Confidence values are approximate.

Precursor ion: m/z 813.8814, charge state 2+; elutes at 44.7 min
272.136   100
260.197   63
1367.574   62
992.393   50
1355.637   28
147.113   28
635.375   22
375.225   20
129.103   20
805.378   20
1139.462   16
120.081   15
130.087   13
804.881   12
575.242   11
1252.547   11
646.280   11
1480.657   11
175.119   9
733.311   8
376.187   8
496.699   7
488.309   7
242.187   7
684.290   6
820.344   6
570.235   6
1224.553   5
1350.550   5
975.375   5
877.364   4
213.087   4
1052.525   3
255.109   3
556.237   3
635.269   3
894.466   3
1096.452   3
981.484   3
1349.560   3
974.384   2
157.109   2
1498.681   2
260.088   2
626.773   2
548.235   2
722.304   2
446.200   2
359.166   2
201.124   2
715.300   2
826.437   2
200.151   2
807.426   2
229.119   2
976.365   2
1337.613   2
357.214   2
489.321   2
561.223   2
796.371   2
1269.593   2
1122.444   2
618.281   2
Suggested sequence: RN(+0.98)SSEASSGDFLDLK
Confidence: almost certain
Monoisotopic mass: 1625.7533 Da | Error: -3.1 ppm | Explained intensity: 94% | Bonds covered: 13 of 14 | Protein match: Jupiter microtubule associated homolog 1 (JPT1, Q9UK76) | Location: 85-99 | Organism: Homo sapiens | Observed mass: 1625.748 Da
What each peak is: imm. F at 120.081, y1-H2O at 129.103, y1-NH3 at 130.087, y1 at 147.113, int LD-CO at 201.124, int LD at 229.119, y2-H2O at 242.187, b2-NH3 at 255.109, int SGD at 260.088, y2 at 260.197, b2 at 272.136, y3-H2O at 357.214, b3 at 359.166, y3 at 375.225, int DFL at 376.187, b4 at 446.200, y4 at 488.309, b10^2+ at 496.699, b11-H2O^2+ at 561.223, b11^2+ at 570.235, b5 at 575.242, a6 at 618.281, b12^2+ at 626.773, y5 at 635.375, b6 at 646.280, b13^2+ at 684.290, b7-H2O at 715.300, b7 at 733.311, prec-H2O^2+ at 804.881, prec-NH3^2+ at 805.378, y7 at 807.426, b8 at 820.344, b9 at 877.364, y8 at 894.466, b10-H2O at 974.384, b10-NH3 at 975.375, y9 at 981.484, b10 at 992.393, y10 at 1052.525, b11-NH3 at 1122.444, b11 at 1139.462, a12 at 1224.553, b12 at 1252.547, y13-H2O at 1337.613, b13-H2O at 1349.560, b13-NH3 at 1350.550, y13 at 1355.637, b13 at 1367.574, b14 at 1480.657

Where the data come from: The sample originates from Homo sapiens. Enzymatic digestion was performed using trypsin. The fragments were produced by HCD.